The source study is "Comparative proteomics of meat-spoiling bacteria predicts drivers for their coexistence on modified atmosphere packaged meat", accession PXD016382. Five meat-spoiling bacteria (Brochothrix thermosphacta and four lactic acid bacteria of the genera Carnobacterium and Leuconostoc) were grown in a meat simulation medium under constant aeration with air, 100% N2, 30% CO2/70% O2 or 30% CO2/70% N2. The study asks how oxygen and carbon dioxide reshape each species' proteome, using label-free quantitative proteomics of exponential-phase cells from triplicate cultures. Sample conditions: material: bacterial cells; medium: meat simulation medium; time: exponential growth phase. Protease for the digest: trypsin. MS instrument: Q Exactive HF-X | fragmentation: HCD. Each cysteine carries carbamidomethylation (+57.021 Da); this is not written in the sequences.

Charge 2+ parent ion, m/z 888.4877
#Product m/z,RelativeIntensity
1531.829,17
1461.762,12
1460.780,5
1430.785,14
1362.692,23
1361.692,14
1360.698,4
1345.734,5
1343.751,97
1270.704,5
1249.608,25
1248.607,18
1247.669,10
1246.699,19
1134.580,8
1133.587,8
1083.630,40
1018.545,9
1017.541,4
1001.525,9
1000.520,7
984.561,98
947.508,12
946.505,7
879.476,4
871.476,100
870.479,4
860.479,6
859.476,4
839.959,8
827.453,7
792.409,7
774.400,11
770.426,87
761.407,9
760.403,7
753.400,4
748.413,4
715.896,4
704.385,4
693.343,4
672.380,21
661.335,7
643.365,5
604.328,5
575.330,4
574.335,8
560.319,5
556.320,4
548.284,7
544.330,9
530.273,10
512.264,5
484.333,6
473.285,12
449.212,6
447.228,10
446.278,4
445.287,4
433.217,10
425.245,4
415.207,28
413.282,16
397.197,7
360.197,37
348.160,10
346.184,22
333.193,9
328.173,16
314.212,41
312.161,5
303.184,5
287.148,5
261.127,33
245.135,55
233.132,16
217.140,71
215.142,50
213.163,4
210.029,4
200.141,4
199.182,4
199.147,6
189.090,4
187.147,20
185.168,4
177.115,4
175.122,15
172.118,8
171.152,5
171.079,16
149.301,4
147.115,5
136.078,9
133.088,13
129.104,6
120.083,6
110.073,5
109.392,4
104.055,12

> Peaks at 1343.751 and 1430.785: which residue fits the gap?
The difference is 87.034, which corresponds to serine (S), residue mass 87.032.

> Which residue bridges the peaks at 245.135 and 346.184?
Measured gap 101.049 versus residue mass 101.048: a match to threonine (T).

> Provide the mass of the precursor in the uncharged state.
1774.961 Da, i.e. (m/z − 1.00728) × 2.

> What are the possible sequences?
MITSPYVITPEQLQR
Est. probability: 99%

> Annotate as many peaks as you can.
immonium M at 104.055, immonium Y at 136.078, int. TS-18 at 171.079, y1 at 175.122, int. VI-28 at 185.168, int. TS at 189.090, int. VI at 213.163, a2 at 217.140, int. PY-28 at 233.132, b2 at 245.135, int. PY at 261.127, y2 at 303.184, b3-18 at 328.173, b3 at 346.184, int. SPY at 348.160, int. PYV at 360.197, b4-18 at 415.207, b4 at 433.217, int. SPYV at 447.228, int. TSPY at 449.212, int. PYVI at 473.285, b5-18 at 512.264, b5 at 530.273, y4 at 544.330, int. PYVIT at 574.335, y11(2+) at 672.380, b6 at 693.343, y12(2+) at 715.896, y6-17 at 753.400, y6 at 770.426, b7-18 at 774.400, b7 at 792.409, y7 at 871.476, precursor-18(2+) at 879.476, y8 at 984.561, y9 at 1083.630, y10 at 1246.699, y11 at 1343.751, b12 at 1360.698, y12 at 1430.785, y13 at 1531.829
Looks chimeric with: TLVVIDDASVNAEISAR/2 at m/z 886.98, with b2 at 215.142, b3 at 314.212, y3 at 333.193, b4 at 413.282, y4 at 446.278, y7 at 760.403, y8 at 859.476, y9 at 946.505, y10 at 1017.541